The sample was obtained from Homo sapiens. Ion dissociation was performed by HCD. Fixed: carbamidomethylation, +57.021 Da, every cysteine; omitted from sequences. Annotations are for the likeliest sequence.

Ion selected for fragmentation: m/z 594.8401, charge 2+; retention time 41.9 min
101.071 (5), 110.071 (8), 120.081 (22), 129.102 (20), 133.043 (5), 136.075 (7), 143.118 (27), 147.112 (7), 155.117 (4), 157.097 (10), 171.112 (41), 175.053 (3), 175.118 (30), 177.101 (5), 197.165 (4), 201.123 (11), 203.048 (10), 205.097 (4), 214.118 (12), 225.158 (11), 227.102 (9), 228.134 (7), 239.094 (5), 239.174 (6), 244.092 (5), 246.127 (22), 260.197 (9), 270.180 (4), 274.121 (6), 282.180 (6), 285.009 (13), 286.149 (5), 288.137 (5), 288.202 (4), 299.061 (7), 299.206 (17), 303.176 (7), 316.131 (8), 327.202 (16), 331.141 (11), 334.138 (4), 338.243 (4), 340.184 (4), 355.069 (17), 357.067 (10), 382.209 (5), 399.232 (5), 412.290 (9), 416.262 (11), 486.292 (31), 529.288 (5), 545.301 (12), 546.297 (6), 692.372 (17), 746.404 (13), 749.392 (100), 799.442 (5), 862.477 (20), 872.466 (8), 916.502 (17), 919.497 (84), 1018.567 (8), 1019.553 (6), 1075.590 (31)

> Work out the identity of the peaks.
175.118 -> y1, 303.176 -> y2, 416.262 -> y3, 545.301 -> y4, 692.372 -> y5, 749.392 -> y6, 862.477 -> y7, 919.497 -> y8, 1018.567 -> y9, 1075.590 -> y10, 171.112 -> b2, 270.180 -> b3, 327.202 -> b4, 286.149 -> y2-NH3, 399.232 -> y3-NH3, 529.288 -> y10-H2O²⁺, 143.118 -> a2, 299.206 -> a4, 129.102 -> int. GV-CO, 157.097 -> int. GV, 177.101 -> int. GF-CO, 205.097 -> int. GF, 214.118 -> int. GVG, 228.134 -> int. GLG, 316.131 -> int. GFE-H2O, 334.138 -> int. GFE, 101.071 -> Imm-Q, 120.081 -> Imm-F

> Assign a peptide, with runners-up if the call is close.
IGVGLGFELQR [0.99]

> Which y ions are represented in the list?
y1, y2, y3, y4, y5, y6, y7, y8, y9 and y10.

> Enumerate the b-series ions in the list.
b2, b3 and b4.

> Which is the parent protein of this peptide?
L-aminoadipate-semialdehyde dehydrogenase-phosphopantetheinyl transferase (AASDHPPT, Q9NRN7), residues 187 to 197.